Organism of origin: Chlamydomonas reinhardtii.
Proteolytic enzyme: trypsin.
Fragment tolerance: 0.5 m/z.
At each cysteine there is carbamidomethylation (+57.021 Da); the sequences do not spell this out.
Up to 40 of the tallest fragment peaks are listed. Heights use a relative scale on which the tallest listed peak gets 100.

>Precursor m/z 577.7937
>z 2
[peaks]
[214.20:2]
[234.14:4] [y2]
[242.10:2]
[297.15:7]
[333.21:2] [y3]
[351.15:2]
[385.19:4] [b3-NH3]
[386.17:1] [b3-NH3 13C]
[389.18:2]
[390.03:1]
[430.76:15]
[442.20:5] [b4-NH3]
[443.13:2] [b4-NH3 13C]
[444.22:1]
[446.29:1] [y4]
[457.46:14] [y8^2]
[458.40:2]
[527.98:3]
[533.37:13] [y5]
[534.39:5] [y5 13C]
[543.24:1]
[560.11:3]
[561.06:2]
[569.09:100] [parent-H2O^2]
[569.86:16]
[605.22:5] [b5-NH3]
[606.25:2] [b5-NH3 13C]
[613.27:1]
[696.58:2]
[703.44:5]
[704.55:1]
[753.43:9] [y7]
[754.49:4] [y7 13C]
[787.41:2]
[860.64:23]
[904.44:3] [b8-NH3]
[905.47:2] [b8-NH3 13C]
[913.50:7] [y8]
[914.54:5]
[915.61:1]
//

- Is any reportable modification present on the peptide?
  No, there is none to report.

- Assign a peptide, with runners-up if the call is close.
  QICGYSLVSK [0.99]

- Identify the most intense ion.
  What appears at m/z 569.09 is parent-H2O^2, namely the whole peptide after loss of water.

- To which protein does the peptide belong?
  Uncharacterized protein (CHLRE_02g143367v5, A0A2K3E4J9), residues 112 to 121.

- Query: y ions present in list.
  y2, y3, y4, y5, y7 and y8.